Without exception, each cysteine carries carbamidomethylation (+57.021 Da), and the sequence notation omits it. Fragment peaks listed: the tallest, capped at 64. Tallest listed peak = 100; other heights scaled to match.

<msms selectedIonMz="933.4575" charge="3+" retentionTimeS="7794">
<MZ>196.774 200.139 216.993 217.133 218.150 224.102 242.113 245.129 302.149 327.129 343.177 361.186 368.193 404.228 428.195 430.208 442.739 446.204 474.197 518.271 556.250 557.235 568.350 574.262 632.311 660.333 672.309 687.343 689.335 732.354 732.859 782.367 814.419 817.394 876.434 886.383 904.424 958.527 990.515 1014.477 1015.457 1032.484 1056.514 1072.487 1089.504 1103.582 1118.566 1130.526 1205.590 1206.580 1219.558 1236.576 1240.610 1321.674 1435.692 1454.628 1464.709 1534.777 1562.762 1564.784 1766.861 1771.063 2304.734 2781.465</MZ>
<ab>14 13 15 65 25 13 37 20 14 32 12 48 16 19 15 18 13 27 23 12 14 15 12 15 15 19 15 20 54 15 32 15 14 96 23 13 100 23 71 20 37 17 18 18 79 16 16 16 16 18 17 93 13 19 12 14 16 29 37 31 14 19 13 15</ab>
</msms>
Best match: SGPFGQLFRPDNFVFGQSGAGNNWAK (prob. 0.50) or SGPFGQIFRPDNFVFGQSGAGNNWAK (prob. 0.50)
Neutral mass: 2797.351 Da
Assignments (best match):
904.424	y9
817.394	y8
1236.576	y12
1089.504	y11
990.515	b9
217.133	int PF-CO
689.335	y6
361.186	int NFV
1015.457	y10-NH3
1562.762	b14
242.113	b3
732.859	y14-H2O++
327.129	int PDN
1534.777	a14
446.204	b5
218.150	y2
474.197	int PDNF
687.343	b7
245.129	int PF
1014.477	y10-H2O
404.228	y3
1072.487	y11-NH3
1056.514	y19++
430.208	int PFGQ
1032.484	y10
1219.558	y12-NH3
1205.590	y22++
1464.709	y14-H2O
557.235	b6-NH3
574.262	b6
672.309	y6-NH3
428.195	b5-H2O
632.311	y5
732.354	b13++
1766.861	b16
556.250	b6-H2O
302.149	int GPF
200.139	y2-H2O
224.102	b3-H2O
518.271	y4

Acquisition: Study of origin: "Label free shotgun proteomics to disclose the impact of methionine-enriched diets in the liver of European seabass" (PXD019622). The sample was sourced from Dicentrarchus labrax. Experimental condition: material: liver; time: 85 days of feeding. The protein sample was treated with trypsin for digestion. Instrument | Q Exactive.